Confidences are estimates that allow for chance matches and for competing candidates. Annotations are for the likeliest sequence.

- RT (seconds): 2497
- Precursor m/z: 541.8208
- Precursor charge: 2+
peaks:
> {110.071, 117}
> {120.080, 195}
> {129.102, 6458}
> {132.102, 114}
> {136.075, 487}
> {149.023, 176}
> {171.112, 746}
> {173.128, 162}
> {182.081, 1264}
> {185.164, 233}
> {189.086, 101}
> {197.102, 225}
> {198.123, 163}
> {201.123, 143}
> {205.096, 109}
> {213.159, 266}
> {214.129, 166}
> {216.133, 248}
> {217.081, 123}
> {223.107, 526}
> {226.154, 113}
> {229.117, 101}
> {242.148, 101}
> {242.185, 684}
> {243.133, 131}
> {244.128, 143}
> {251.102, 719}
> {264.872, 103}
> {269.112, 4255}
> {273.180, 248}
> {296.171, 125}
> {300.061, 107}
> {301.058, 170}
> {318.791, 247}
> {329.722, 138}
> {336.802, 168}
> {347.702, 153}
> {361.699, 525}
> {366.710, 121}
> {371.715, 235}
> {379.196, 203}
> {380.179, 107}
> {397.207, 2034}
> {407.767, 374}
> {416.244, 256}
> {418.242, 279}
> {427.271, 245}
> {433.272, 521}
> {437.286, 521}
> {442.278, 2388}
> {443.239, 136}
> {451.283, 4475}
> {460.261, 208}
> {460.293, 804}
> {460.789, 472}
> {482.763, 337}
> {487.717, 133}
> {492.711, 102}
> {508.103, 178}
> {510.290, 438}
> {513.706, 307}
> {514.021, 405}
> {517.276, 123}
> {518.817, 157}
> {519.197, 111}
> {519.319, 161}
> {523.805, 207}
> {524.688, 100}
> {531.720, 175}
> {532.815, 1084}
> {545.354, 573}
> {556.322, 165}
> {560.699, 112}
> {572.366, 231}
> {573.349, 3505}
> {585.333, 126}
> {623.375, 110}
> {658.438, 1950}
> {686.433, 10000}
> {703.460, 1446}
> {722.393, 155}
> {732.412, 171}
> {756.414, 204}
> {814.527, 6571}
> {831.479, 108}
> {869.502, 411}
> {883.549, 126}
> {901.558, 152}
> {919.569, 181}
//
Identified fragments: 182.081 y1 +Y, 269.112 y2 +S, 397.207 y3 +K, 510.290 y4 +I, 623.375 y5 +I, 869.502 y7 +VF, 214.129 b2 +GR, 460.261 b4 +VF, 573.349 b5 +I, 686.433 b6 +I, 814.527 b7 +K, 407.767 b7^2, 901.558 b8 +S, 451.283 b8^2, 251.102 y2-H2O, 379.196 y3-H2O, 380.179 y3-NH3, 197.102 b2-NH3, 296.171 b3-NH3, 443.239 b4-NH3, 556.322 b5-NH3, 883.549 b8-H2O, 442.278 b8-H2O^2, 545.354 a5, 658.438 a6, 532.815 p-H2O^2, 198.123 internal KS-H2O, 216.133 internal KS, 242.185 internal IK, 120.080 F immonium, 136.075 Y immonium
ID: GRVFIIKSY
ID confidence: 99%
Modifications: none
Formula: C52H83N13O12
Monoisotopic mass: 1081.6284 Da
Mass error: -1.3 ppm
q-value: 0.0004
Observed mass: 1081.627 Da

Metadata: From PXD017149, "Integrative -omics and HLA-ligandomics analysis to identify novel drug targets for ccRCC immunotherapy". This one is from Homo sapiens. Experimental condition: material: tumor tissue; clinical group: clear cell renal cell carcinoma; extract: HLA class I peptides (W6/32 immunoprecipitation). The analysis was done without digesting the sample with a protease. Fragmentation by HCD; spectra measured on LTQ Orbitrap.